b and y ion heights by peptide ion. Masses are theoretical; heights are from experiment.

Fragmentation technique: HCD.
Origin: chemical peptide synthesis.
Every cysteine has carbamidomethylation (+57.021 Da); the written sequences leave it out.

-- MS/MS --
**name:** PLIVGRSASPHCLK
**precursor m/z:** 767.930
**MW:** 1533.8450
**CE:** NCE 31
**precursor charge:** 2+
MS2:
[638.335,999] <b12++>
[881.520,589] <b9>
[420.228,569] <y3>
[558.320,490] <b11++>
[694.877,490] <b13++>
[211.144,480] <b2>
[1115.632,480] <b11>
[654.339,430] <y5>
[662.861,250] <y12++>
[324.228,240] <b3>
[1112.563,180] <y10>
[1211.631,160] <y11>
[794.488,140] <b8>
[1324.715,140] <y12>
[147.113,110] <y1>
[557.286,110] <y4>
[719.403,110] <y13++>
[260.197,100] <y2>
[606.319,100] <y11++>
[741.371,100] <y6>
[636.419,60] <b6>
[423.297,50] <b4>
[899.440,50] <y8>

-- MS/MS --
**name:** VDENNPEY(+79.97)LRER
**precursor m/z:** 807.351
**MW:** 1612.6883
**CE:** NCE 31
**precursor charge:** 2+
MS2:
[1042.472,999] <y7>
[700.304,759] <y10++>
[521.740,539] <y7++>
[635.782,380] <y9++>
[757.817,340] <y11++>
[578.761,250] <y8++>
[175.119,200] <y1>
[816.376,180] <y5>
[215.103,160] <b2>
[1156.515,160] <y8>
[572.231,150] <b5>
[573.347,150] <y4>
[945.419,110] <y6>
[458.188,90] <b4>
[460.263,90] <y3>
[304.162,80] <y2>
[344.145,80] <b3>
[1439.584,60] <b11>
[1270.558,40] <y9>
[1310.541,30] <b10>

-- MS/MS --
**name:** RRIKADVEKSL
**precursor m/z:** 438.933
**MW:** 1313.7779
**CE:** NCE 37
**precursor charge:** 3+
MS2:
[370.730,999] <b6++>
[484.785,529] <b8++>
[548.833,330] <b9++>
[219.134,230] <y2>
[132.102,220] <y1>
[420.264,150] <b7++>
[476.271,60] <y4>
[740.453,60] <b6>
[157.108,40] <b2++>
[592.349,40] <b10++>
[313.210,30] <b2>
[968.564,30] <b8>

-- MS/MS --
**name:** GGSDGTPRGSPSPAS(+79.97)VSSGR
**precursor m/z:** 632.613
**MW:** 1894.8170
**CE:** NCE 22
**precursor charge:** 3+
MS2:
[420.684,999] <y8++>
[711.330,559] <y14++>
[790.365,420] <y16++>
[1056.470,420] <b12>
[840.361,400] <y8>
[528.739,320] <b12++>
[847.878,240] <y17++>
[672.271,230] <y6>
[512.727,180] <y10++>
[612.784,170] <b14++>
[872.386,150] <b10>
[743.308,120] <y7>
[761.854,120] <y15++>
[475.178,110] <b6>
[317.109,100] <b4>
[577.265,90] <b13++>
[202.082,70] <b3>
[1024.446,70] <y10>
[485.223,60] <b11++>
[891.394,50] <y18++>
[927.393,50] <y9>
[319.172,40] <y3>
[336.639,40] <y6++>
[436.696,40] <b10++>
[115.050,20] <b2>

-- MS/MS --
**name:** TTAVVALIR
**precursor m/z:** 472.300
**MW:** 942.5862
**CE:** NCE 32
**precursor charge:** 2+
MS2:
[741.498,999] <y7>
[571.393,789] <y5>
[670.461,490] <y6>
[472.324,450] <y4>
[203.103,200] <b2>
[274.140,140] <b3>
[401.287,80] <y3>
[373.208,70] <b4>
[842.546,60] <y8>
[288.203,30] <y2>

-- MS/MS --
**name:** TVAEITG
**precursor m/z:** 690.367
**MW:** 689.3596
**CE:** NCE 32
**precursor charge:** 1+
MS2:
[401.203,999] <b4>
[201.123,689] <b2>
[272.160,599] <b3>
[177.087,170] <y2>
[290.171,90] <y3>
[514.287,90] <b5>
[615.335,30] <b6>

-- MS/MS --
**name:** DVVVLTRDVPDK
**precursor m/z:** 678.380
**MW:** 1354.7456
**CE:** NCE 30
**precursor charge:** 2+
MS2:
[359.193,999] <y3>
[997.568,799] <b9>
[215.103,699] <b2>
[1042.589,649] <y9>
[571.332,599] <y10++>
[943.521,599] <y8>
[314.171,549] <b3>
[898.499,549] <b8>
[458.261,400] <y4>
[830.437,300] <y7>
[147.113,250] <y1>
[413.239,250] <b4>
[521.798,200] <y9++>
[620.867,150] <y11++>
[1141.658,150] <y10>
[1209.647,150] <b11>
[783.472,100] <b7>
[262.140,50] <y2>
[729.389,50] <y6>

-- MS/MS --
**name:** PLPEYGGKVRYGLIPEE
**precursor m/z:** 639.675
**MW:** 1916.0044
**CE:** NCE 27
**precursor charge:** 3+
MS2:
[374.156,999] <y3>
[772.435,509] <b14++>
[853.941,500] <y15++>
[211.144,310] <b2>
[148.060,200] <y1>
[715.893,200] <b13++>
[885.483,100] <b16++>
[277.103,40] <y2>
[659.362,40] <y12++>
[487.240,30] <y4>
[437.239,20] <b4>
[600.303,20] <b5>
[740.893,20] <y13++>
[842.441,10] <b8>

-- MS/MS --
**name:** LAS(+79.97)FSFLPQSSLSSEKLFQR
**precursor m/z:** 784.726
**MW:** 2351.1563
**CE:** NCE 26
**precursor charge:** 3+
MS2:
[753.899,999] <y13++>
[927.491,450] <y16++>
[810.441,330] <y14++>
[883.975,320] <y15++>
[1001.026,110] <y17++>
[1084.525,100] <y18++>
[185.128,70] <b2>
[352.127,50] <b3>
[641.344,30] <y11++>
[994.532,30] <y8>
[1506.791,30] <y13>
[175.119,20] <y1>
[346.216,20] <y5++>
[450.246,20] <y3>
[563.330,20] <y4>
[586.227,20] <b5>
[705.373,20] <y12++>
[907.500,20] <y7>
[1120.043,20] <y19++>
[497.769,10] <y8++>
[733.296,10] <b6>

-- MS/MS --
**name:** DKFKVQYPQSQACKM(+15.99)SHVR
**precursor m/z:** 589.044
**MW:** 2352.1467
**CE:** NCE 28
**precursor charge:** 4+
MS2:
[722.843,999] <y12++>
[482.231,687] <y12+++>
[704.016,500] <y17+++>
[610.287,437] <y10++>
[455.245,187] <b7++>
[674.316,187] <y11++>
[804.375,187] <y13++>
[175.119,125] <y1>
[244.129,125] <b2>
[536.585,125] <y13+++>
[567.801,125] <b9++>
[654.993,125] <y16+++>
[909.483,125] <b7>
[391.198,62] <b3>
[498.278,62] <y4>
[566.771,62] <y9++>
[645.314,62] <y5>
[746.420,62] <b6>

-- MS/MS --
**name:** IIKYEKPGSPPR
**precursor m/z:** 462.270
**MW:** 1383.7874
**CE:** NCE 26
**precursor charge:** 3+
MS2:
[579.817,999] <y10++>
[515.769,310] <y9++>
[610.331,203] <y6>
[305.669,175] <y6++>
[636.359,149] <y11++>
[227.175,108] <b2>
[456.257,54] <y4>
[513.278,54] <y5>
[369.224,40] <y3>
[369.716,40] <y7++>
[434.238,27] <y8++>
[518.334,13] <b4>
[647.376,13] <b5>
[738.426,13] <y7>
[867.468,13] <y8>

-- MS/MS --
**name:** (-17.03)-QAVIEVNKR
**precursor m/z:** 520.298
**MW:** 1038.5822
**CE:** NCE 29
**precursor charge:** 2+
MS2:
[645.368,999] <y5>
[379.730,559] <y6++>
[516.325,539] <y4>
[758.452,310] <y6>
[417.257,250] <y3>
[395.229,230] <b4>
[429.264,210] <y7++>
[524.271,130] <b5>
[175.119,120] <y1>
[282.145,120] <b3>
[323.188,100] <y5++>
[303.214,50] <y2>
[183.076,20] <b2>
[464.782,20] <y8++>
[623.340,20] <b6>
[857.520,20] <y7>

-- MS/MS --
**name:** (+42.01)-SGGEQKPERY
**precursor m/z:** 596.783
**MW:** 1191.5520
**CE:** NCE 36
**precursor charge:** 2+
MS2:
[564.278,999] <y4>
[244.093,370] <b3>
[692.373,260] <y5>
[820.431,160] <y6>
[532.262,150] <y9++>
[187.071,120] <b2>
[373.135,120] <b4>
[338.182,110] <y2>
[503.751,50] <y8++>
[506.246,50] <b9++>
[949.474,50] <y7>
[1063.517,50] <y9>
[410.719,30] <y6++>
[467.225,30] <y3>
[1006.495,30] <y8>
[182.081,10] <y1>
[346.690,10] <y5++>
[726.342,10] <b7>
[855.384,10] <b8>

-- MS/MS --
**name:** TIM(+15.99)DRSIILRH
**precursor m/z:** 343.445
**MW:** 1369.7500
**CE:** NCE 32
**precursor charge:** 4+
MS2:
[425.262,999] <y3>
[156.077,629] <y1>
[538.346,589] <y4>
[505.299,290] <y8++>
[447.785,260] <y7++>
[312.178,240] <y2>
[578.816,230] <y9++>
[738.462,100] <y6>
[269.677,60] <y4++>
[651.430,60] <y5>
[213.135,30] <y3++>
[215.139,30] <b2>
[369.735,10] <y6++>